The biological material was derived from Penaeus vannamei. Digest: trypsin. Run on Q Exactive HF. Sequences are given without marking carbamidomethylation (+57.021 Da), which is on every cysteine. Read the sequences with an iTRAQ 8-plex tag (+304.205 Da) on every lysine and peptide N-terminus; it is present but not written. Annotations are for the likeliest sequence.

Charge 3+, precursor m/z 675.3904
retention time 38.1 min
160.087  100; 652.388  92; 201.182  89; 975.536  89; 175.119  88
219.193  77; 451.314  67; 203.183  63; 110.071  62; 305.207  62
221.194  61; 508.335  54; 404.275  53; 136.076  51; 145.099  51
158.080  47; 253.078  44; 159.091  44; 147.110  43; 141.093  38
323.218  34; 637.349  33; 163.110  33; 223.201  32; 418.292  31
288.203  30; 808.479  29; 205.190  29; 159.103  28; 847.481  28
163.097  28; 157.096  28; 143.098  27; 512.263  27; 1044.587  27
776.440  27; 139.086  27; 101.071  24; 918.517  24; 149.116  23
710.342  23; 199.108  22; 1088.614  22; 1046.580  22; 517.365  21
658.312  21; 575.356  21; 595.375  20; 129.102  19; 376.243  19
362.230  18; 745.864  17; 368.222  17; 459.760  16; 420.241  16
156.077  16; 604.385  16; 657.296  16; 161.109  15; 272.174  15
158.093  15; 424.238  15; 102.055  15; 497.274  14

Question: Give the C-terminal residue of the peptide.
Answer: Lysine [K].

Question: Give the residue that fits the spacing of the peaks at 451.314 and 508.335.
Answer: The observed gap, 57.021, agrees with the residue mass of glycine (G), 57.021.

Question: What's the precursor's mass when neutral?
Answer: Evaluating 3 × (m/z − 1.00728) gives 2023.149 Da.

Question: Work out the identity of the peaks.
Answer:
m/z 652.388: y4
m/z 975.536: b8
m/z 451.314: y1
m/z 508.335: y2
m/z 404.275: b1
m/z 808.479: y6
m/z 847.481: b6
m/z 776.440: b5
m/z 101.071: immonium Q
m/z 918.517: b7
m/z 1088.614: b9
m/z 517.365: b2
m/z 595.375: y3
m/z 459.760: y7-H2O²⁺
m/z 604.385: b3

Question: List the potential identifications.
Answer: VLSGDAAGLQGVGSGK
ID confidence: near certain, 99%
Close rivals: none close

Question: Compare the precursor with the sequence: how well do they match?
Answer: The deviation from the calculated m/z of 675.3914 is -1.5 ppm.